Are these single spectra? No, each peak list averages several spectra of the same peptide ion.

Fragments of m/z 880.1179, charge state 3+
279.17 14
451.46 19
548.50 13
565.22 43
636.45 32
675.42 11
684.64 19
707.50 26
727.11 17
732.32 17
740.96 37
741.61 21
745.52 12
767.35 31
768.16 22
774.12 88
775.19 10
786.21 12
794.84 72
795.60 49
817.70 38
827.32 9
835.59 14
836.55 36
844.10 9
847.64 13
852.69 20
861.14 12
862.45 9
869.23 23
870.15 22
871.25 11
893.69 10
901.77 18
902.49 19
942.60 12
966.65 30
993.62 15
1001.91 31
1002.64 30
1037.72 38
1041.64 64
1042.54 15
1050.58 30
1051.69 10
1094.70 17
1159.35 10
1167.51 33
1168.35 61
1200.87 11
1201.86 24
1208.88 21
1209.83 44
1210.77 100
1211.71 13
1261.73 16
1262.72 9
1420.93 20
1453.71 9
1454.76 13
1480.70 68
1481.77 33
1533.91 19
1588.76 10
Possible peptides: {"[iTRAQ8plex]-AFSNM[Oxidation]AVGYNNVDVEAANK[iTRAQ8plex]": "90%"}
Formula: C100[13C]14H180N30[15N]2O37S
Share of listed intensity explained: 33%
Bonds covered: 11 of 18
Protein match: Glycerate dehydrogenase HPR, peroxisomal (HPR, Q9C9W5)
Protein positions: 89-107
Organism: Arabidopsis thaliana
Peaks accounted for:
mz,ion
451.46,y1 +K[iTRAQ8plex]
565.22,y2 +N
636.45,y3 +A
707.50,y4 +A
836.55,y5 +E
1050.58,y7 +DV
942.60,b6
1041.64,b7 +V
1261.73,b9 +GY
745.52,b11++ +NN
1588.76,b12 +V
794.84,b12++
852.69,b13++ +D
966.65,b15++ +VE
1001.91,b16++ +A
1037.72,b17++ +A
1094.70,b18++ +N
1042.54,b7 M+1
1051.69,y7 M+1
1262.72,b9 M+1

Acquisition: The sample under study is from Arabidopsis thaliana. These are CID spectra. MS2 resolution: low (0.5 m/z tolerance).